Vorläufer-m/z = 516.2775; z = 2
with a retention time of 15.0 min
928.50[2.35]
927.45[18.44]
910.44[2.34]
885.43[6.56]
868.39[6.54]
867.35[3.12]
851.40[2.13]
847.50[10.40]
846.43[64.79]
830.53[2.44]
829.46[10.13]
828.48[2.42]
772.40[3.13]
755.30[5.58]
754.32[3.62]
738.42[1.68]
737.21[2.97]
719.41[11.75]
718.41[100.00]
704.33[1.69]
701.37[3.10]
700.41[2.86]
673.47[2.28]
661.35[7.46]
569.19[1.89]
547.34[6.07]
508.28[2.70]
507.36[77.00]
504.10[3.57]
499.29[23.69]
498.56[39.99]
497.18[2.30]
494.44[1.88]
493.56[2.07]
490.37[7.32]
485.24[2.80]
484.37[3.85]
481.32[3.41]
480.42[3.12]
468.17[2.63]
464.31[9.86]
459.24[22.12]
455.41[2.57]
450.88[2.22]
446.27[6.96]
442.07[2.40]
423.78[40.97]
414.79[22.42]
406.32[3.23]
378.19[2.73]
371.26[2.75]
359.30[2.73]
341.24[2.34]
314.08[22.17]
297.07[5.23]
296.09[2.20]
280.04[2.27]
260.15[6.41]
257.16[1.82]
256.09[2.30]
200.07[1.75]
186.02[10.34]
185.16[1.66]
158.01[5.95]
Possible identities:
- NAQGNTSVIK, almost certain
Formula: C42H74N14O16; Monoisotopic mass: 1030.5407 Da; Precursor error: -0.3 ppm; Matched intensity: 75%; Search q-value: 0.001; Measured neutral mass: 1030.540 Da; Order not fixed by the main ion series: none
What each peak is: 158.01 a2, 186.02 b2, 260.15 y2, 296.09 b3-H2O, 297.07 b3-NH3, 314.08 b3, 341.24 y3-H2O, 359.30 y3, 371.26 b4, 414.79 y8-H2O 2+, 423.78 y8 2+, 446.27 y4, 459.24 y9 2+, 468.17 b5-NH3, 507.36 precursor-H2O 2+, 547.34 y5, 569.19 b6-NH3, 661.35 y6, 700.41 y7-H2O, 701.37 y7-NH3, 718.41 y7, 719.41 y7 isotope, 754.32 b8-H2O, 755.30 b8-NH3, 772.40 b8, 828.48 y8-H2O, 829.46 y8-NH3, 830.53 y8-NH3 isotope, 846.43 y8, 847.50 y8 isotope, 867.35 b9-H2O, 868.39 b9-NH3, 885.43 b9

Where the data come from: Protease for the digest: trypsin. Acquisition details: instrument LTQ Orbitrap Velos, fragmentation CID. Fragment m/z values are accurate only to about 0.5.